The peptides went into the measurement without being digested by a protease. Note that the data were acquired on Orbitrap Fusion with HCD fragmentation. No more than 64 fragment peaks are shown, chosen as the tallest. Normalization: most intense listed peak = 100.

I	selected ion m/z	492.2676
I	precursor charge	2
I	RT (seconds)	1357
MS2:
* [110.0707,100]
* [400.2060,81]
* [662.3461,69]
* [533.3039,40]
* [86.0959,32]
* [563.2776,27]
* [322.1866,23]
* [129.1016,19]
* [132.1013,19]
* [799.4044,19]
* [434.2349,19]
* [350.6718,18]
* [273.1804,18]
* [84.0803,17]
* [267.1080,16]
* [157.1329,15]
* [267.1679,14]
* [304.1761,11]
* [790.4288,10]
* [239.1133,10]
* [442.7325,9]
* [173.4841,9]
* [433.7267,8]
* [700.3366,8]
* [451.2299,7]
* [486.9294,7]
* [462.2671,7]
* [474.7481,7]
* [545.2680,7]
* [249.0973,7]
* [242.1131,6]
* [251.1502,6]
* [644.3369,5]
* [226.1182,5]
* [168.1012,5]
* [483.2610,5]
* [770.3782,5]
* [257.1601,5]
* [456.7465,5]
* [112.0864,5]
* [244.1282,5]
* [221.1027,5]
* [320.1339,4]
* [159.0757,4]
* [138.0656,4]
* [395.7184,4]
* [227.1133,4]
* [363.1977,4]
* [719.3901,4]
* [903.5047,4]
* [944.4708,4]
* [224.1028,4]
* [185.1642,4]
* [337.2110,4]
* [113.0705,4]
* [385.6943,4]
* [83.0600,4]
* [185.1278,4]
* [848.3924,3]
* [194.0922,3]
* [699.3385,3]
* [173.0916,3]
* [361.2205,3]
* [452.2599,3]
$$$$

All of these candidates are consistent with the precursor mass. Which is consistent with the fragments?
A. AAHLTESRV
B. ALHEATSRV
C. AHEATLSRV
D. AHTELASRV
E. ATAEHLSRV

Answer: B, ALHEATSRV.

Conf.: 99%
Annotated peaks:
* 86.0959 = immonium L/I
* 110.0707 = immonium H
* 112.0864 = immonium R-NH3
* 157.1329 = a2
* 173.0916 = AT internal
* 185.1278 = b2
* 226.1182 = b4(2+)
* 239.1133 = HE-CO internal
* 249.0973 = HE-H2O internal
* 251.1502 = LH internal
* 257.1601 = y2-NH3
* 267.1080 = HE internal
* 304.1761 = b3-H2O
* 322.1866 = b3
* 361.2205 = y3
* 400.2060 = y7(2+)
* 433.7267 = b8(2+)
* 451.2299 = b4
* 456.7465 = y8(2+)
* 462.2671 = y4
* 483.2610 = precursor-H2O(2+)
* 533.3039 = y5
* 644.3369 = y6-H2O
* 662.3461 = y6
* 799.4044 = y7